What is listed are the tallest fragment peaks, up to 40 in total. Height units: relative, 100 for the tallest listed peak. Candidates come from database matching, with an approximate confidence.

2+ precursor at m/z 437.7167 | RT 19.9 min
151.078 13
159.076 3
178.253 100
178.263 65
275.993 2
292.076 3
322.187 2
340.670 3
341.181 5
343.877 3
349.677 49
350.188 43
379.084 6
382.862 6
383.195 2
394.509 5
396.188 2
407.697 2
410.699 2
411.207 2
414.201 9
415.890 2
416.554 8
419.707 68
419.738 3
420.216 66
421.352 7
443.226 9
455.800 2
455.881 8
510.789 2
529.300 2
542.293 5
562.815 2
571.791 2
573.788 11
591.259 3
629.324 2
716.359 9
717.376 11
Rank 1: ASSSVSISH [fair]; TGSPAATQAA [speculative]
Another sequence also explains some of the peaks.
Observed mass: 873.419 Da
What each peak is for the first candidate: 159.076 = b2, 349.677 = y7-H2O 2+, 414.201 = b5-H2O, 443.226 = y4, 542.293 = y5, 629.324 = y6, 716.359 = y7

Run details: Taxonomy: Homo sapiens. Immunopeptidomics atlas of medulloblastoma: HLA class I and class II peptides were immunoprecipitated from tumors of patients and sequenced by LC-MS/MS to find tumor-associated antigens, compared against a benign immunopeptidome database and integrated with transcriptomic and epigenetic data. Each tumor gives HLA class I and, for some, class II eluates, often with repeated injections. Recorded for this sample: material: brain tumor tissue; clinical group: medulloblastoma; extract: HLA class I immunoprecipitation (W6/32). Was there a digestion step? No, the peptides were measured without protease treatment. The spectra come from Orbitrap Fusion Lumos, and fragmentation was by CID.